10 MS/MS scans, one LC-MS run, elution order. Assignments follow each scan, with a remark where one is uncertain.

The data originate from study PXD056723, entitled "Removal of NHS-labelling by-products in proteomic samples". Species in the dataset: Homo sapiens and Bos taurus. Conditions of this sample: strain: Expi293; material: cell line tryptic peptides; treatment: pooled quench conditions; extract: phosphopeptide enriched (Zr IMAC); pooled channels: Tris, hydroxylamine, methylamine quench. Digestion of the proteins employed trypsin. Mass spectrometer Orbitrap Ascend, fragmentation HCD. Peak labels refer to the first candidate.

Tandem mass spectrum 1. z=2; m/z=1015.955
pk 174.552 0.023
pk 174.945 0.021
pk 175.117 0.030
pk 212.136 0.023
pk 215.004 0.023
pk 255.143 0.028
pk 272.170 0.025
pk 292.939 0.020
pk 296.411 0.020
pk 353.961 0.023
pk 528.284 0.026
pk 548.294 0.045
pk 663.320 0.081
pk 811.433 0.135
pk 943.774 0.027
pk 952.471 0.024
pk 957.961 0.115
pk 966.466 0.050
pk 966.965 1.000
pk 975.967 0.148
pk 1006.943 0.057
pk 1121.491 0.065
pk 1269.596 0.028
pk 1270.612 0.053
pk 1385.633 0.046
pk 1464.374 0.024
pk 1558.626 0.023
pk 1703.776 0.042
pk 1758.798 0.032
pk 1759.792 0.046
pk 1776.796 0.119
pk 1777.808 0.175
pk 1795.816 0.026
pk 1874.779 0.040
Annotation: 175.117 is y1 | 255.143 is y2-NH3 | 272.170 is y2 | 528.284 is y5 | 548.294 is b2 | 663.320 is b3 | 811.433 is y8 | 966.466 is prec-H3PO4^2+ | 966.965 is prec-H3PO4^2+ iso1 | 1006.943 is prec-NH3^2+ | 1121.491 is b9-H3PO4 | 1269.596 is y14-H3PO4
Best candidate: (+304.21)-QDDGSSSAS(+79.97)PSVQGAPR via the M+1 peak (50%) or (+304.21)-QDDGSS(+79.97)SASPSVQGAPR via the M+1 peak (15%) or (+304.21)-QDDGS(+79.97)SSASPSVQGAPR via the M+1 peak (15%) or (+304.21)-QDDGSSS(+79.97)ASPSVQGAPR via the M+1 peak (10%)
The fragments leave the site open.

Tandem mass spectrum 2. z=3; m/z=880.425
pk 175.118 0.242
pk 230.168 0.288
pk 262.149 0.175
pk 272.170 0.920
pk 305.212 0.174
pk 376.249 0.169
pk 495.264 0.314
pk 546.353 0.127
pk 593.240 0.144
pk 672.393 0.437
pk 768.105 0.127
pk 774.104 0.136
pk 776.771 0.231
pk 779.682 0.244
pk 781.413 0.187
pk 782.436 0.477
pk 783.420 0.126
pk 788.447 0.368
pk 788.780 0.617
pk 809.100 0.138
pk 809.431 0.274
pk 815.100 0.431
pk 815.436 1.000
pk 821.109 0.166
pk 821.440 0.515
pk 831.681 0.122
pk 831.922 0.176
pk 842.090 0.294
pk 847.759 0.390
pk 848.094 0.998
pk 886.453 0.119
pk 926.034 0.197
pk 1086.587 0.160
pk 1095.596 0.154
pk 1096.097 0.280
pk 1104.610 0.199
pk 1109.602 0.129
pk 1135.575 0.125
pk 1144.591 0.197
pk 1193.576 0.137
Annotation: 175.118 is y1 | 272.170 is y2 | 305.212 is tag ion | 376.249 is b1 | 495.264 is y5-H3PO4 | 546.353 is b3 | 593.240 is y5 | 672.393 is b5-H3PO4 | 847.759 is prec-H3PO4^3+ | 848.094 is prec-H3PO4^3+ iso1 | 886.453 is y13-H3PO4^2+
Best candidate: (+304.21)-AGLGS(+79.97)PERPPK(+304.21)TS(+79.97)PGS(+79.97)PR (80%) or (+304.21)-AGLGS(+79.97)PERPPK(+304.21)T(+79.97)SPGS(+79.97)PR (5%)
The fragments leave the site open.

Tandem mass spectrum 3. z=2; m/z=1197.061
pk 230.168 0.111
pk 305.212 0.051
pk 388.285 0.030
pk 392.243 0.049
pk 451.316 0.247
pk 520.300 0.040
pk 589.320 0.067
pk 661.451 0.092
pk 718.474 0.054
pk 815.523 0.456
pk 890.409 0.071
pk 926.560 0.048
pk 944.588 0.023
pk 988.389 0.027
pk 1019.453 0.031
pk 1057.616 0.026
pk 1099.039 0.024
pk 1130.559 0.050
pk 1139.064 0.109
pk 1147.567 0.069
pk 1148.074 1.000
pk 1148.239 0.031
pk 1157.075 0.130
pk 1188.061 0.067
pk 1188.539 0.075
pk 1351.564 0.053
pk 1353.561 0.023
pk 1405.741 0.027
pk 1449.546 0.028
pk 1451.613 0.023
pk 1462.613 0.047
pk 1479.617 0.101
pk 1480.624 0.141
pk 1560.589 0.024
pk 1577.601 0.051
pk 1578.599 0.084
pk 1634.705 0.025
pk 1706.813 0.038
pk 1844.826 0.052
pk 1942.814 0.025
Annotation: 305.212 is tag ion | 392.243 is b1 | 451.316 is y1 | 520.300 is b2 | 589.320 is b3-H3PO4 | 661.451 is y3 | 718.474 is y4 | 815.523 is y5 | 890.409 is b6-H3PO4 | 926.560 is y6-NH3 | 988.389 is b6 | 1019.453 is b7-H3PO4 | 1057.616 is y7 | 1147.567 is prec-H3PO4^2+ | 1148.074 is prec-H3PO4^2+ iso1 | 1351.564 is b10-H3PO4 | 1449.546 is b10 | 1479.617 is b11-H3PO4 | 1480.624 is b11-H3PO4 iso1 | 1577.601 is b11 | 1578.599 is b11 iso1
Best candidate: (+304.21)-SQS(+79.97)GEDESMNQPGPIK(+304.21) via the M+1 peak (98%)
Elemental formula: C84[13C]14H161N22[15N]4O38PS; Order not fixed by the main ion series: S3-D6, E7-M9, P14-I15

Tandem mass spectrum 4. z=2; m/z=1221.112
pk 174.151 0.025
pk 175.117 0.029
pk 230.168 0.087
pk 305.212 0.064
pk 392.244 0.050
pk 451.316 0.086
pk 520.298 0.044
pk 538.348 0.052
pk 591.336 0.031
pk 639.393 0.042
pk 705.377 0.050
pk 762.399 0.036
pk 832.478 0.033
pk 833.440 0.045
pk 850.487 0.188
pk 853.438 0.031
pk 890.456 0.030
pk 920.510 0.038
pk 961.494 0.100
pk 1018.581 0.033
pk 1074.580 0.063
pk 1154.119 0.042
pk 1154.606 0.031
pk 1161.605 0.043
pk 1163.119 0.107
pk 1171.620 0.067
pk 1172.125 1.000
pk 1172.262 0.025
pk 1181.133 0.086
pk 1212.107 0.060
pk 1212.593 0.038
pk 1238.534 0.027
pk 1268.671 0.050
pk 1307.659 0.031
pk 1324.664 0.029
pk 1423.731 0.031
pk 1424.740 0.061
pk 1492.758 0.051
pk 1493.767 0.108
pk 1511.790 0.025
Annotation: 305.212 is tag ion | 392.244 is b1 | 451.316 is y1 | 520.298 is b2 | 538.348 is y2 | 591.336 is b3 | 639.393 is y3 | 705.377 is b4 | 762.399 is b5 | 832.478 is y5-H2O | 833.440 is b6 | 850.487 is y5 | 890.456 is b7 | 961.494 is b8 | 1018.581 is y7-H3PO4 | 1074.580 is b9 | 1161.605 is b10 | 1171.620 is prec-H3PO4^2+ | 1172.125 is prec-H3PO4^2+ iso1 | 1212.107 is prec-NH3^2+ | 1268.671 is y9-H3PO4 | 1324.664 is b11 | 1423.731 is b12 | 1424.740 is b12 iso1 | 1492.758 is b13-H3PO4 | 1493.767 is b13-H3PO4 iso1
Best candidate: (+304.21)-SQANGAGALSYVS(+79.97)PNTSK(+304.21) via the M+1 peak (99%)
Elemental formula: C89[13C]14H169N24[15N]4O37P; Order not fixed by the main ion series: P14-N15

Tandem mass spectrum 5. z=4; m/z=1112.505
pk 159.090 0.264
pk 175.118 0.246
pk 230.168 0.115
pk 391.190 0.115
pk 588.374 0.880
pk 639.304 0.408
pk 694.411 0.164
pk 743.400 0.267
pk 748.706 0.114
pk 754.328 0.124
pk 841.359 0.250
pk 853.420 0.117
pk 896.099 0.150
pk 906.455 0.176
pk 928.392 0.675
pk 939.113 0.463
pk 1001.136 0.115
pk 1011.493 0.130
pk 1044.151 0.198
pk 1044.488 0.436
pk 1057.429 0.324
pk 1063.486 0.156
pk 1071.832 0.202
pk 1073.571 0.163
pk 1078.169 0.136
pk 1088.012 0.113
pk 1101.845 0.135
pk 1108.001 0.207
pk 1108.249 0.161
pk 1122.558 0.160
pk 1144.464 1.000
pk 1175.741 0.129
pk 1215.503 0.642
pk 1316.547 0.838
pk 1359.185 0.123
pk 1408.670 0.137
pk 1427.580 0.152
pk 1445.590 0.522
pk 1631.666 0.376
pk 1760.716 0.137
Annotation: 159.090 is W immonium | 175.118 is y1 | 391.190 is y3 | 588.374 is b6-H3PO4^2+ | 639.304 is y5 | 694.411 is b8-H3PO4^2+ | 743.400 is b8^2+ | 748.706 is b15^3+ | 754.328 is y6 | 841.359 is y7 | 896.099 is b19^3+ | 928.392 is y8 | 939.113 is b20^3+ | 1001.136 is b21^3+ | 1044.151 is b22^3+ | 1044.488 is b22^3+ iso1 | 1057.429 is y9 | 1073.571 is b15-H3PO4^2+ | 1108.001 is prec-NH3^4+ | 1108.249 is prec-NH3^4+ iso1 | 1122.558 is b15^2+ | 1144.464 is y10 | 1175.741 is b6-H3PO4 | 1215.503 is y11 | 1316.547 is y12 | 1359.185 is b20-H3PO4^2+ | 1427.580 is y13-H2O | 1445.590 is y13 | 1631.666 is y14 | 1760.716 is y15
Best candidate: (+304.21)-RAAAK(+304.21)S(+79.97)PDLSNQNSDQANEEWETASESSDFTSER via the M+1 peak (85%) or none of these (15%)
Elemental formula: C168[13C]14H284N49[15N]4O74P; Order not fixed by the main ion series: R1-D8, L9-D15, Q16-E19, F30-T31, S32-E33

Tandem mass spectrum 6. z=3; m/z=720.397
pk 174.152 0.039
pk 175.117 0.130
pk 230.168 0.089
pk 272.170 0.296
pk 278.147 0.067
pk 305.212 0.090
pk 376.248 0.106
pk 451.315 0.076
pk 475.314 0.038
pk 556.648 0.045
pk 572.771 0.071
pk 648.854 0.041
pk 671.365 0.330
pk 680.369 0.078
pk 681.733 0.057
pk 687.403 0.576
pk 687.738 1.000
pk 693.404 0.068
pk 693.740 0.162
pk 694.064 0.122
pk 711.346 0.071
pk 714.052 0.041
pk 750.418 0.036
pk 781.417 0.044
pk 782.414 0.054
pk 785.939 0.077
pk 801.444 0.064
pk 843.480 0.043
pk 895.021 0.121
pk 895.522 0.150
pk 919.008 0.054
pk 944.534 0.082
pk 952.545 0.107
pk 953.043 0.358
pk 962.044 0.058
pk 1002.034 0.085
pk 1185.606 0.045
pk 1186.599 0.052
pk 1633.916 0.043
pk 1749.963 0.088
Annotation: no assignments
Best candidate: none found

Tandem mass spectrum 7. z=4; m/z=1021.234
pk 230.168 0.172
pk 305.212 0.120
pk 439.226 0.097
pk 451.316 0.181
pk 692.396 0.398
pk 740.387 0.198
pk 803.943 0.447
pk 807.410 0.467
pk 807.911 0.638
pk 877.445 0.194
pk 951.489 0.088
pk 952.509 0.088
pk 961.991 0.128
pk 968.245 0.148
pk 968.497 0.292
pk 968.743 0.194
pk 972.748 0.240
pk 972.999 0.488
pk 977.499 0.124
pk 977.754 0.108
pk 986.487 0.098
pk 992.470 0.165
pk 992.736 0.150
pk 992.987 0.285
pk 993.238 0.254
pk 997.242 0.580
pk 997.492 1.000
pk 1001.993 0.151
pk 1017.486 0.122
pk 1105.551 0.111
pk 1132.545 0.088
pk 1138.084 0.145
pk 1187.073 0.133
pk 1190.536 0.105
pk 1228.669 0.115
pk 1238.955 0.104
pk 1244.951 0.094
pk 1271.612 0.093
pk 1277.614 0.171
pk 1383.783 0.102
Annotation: 305.212 is tag ion | 439.226 is y4^2+ | 451.316 is y1 | 692.396 is b7^2+ | 740.387 is y3 | 877.445 is y4 | 951.489 is b6 | 1383.783 is b7
Best candidate: (+304.21)-TTVESEK(+304.21)AGS(+79.97)PEAAETYPS(+79.97)SNVTVHC(+57.02)EK(+304.21) via the M+1 peak (15%) or (+304.21)-TTVESEK(+304.21)AGS(+79.97)PEAAETYPSS(+79.97)NVTVHC(+57.02)EK(+304.21) via the M+1 peak (15%) or (+304.21)-TTVESEK(+304.21)AGS(+79.97)PEAAET(+79.97)YPSSNVTVHC(+57.02)EK(+304.21) via the M+1 peak (10%) or (+304.21)-TTVESEK(+304.21)AGS(+79.97)PEAAETYPSSNVT(+79.97)VHC(+57.02)EK(+304.21) via the M+1 peak (5%) or none of these (55%)
The fragments leave the site open.

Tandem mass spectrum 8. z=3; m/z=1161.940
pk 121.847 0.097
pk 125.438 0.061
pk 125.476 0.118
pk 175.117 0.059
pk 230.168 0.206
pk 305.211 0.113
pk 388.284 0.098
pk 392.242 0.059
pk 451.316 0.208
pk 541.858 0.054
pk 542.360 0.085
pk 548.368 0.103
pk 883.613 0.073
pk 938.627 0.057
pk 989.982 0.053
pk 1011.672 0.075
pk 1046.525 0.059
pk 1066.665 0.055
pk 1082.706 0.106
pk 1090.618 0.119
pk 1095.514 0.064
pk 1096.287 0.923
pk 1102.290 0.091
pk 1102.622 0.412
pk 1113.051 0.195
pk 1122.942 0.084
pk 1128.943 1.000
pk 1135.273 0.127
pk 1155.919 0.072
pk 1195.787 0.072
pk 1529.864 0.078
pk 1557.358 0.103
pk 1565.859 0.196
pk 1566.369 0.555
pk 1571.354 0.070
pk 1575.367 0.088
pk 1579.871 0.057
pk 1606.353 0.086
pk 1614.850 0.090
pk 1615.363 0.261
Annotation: 305.211 is tag ion | 392.242 is b1 | 451.316 is y1 | 541.858 is y4^2+ | 542.360 is y4^2+ iso1 | 883.613 is y2 | 1011.672 is y3 | 1066.665 is b4 | 1082.706 is y4 | 1195.787 is y5
Best candidate: (+304.21)-SLK(+304.21)ES(+79.97)EQES(+79.97)EEEILAQK(+304.21)K(+304.21) via the M+2 peak (85%) or none of these (15%)
Elemental formula: C120[13C]28H251N27[15N]8O54P2; Order not fixed by the main ion series: L2-E4, S5-I13

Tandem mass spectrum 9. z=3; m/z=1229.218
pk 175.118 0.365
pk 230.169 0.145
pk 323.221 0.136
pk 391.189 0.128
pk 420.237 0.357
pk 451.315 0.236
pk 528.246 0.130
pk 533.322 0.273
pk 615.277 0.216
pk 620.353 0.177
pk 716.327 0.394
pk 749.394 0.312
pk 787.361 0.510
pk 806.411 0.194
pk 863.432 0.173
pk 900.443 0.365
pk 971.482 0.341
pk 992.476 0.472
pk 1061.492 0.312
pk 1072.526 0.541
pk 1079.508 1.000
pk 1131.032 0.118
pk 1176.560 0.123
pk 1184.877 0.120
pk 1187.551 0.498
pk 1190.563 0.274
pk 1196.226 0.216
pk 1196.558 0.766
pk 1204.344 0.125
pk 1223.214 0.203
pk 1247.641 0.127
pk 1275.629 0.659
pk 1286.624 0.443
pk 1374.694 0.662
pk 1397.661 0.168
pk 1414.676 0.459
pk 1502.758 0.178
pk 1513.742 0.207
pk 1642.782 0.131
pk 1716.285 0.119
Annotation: 175.118 is y1 | 391.189 is y3 | 420.237 is b1 | 528.246 is y4 | 533.322 is b2 | 615.277 is y5 | 620.353 is b3 | 716.327 is y6 | 749.394 is b4 | 787.361 is y7 | 806.411 is b5 | 863.432 is b6 | 900.443 is y8 | 971.482 is y9 | 992.476 is b7 | 1061.492 is b8-H2O | 1072.526 is y10 | 1079.508 is b8 | 1176.560 is b9 | 1187.551 is y11 | 1196.226 is prec-H3PO4^3+ | 1196.558 is prec-H3PO4^3+ iso1 | 1223.214 is prec-NH3^3+ | 1275.629 is b10 | 1286.624 is y12 | 1374.694 is b11 | 1397.661 is y13-NH3 | 1414.676 is y13 | 1502.758 is b12 | 1513.742 is y14 | 1642.782 is y15
Best candidate: (+304.21)-DISEGGESPVVQS(+79.97)DEEEVQVDTALATSHTDR via the M+1 peak (95%)
Elemental formula: C142[13C]7H240N39[15N]2O65P; Order not fixed by the main ion series: S13-E16, T29-D30

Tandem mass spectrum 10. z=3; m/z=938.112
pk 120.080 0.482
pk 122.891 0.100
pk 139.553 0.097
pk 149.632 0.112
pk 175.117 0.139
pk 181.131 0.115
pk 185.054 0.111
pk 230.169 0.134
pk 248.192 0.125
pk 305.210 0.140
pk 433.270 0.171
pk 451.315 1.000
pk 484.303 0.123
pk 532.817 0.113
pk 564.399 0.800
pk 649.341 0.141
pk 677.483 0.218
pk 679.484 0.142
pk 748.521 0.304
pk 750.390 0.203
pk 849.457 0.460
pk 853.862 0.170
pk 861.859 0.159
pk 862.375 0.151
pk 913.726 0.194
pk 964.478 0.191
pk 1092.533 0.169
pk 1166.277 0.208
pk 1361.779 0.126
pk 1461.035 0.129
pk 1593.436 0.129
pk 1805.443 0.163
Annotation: 305.210 is tag ion | 433.270 is b1 | 451.315 is y1 | 564.399 is y2 | 649.341 is b3 | 677.483 is y3 | 748.521 is y4 | 750.390 is b4 | 849.457 is b5 | 964.478 is b6 | 1092.533 is b7
Best candidate: (+304.21)-QSETVDQN(+0.98)S(+79.97)DSDEMLAILK(+304.21) (65%) or (+304.21)-QSETVDQNS(+79.97)DSDEMLAILK(+304.21) via the M+1 peak (10%) or (+304.21)-QSETVDQNSDS(+79.97)DEMLAILK(+304.21) via the M+1 peak (10%)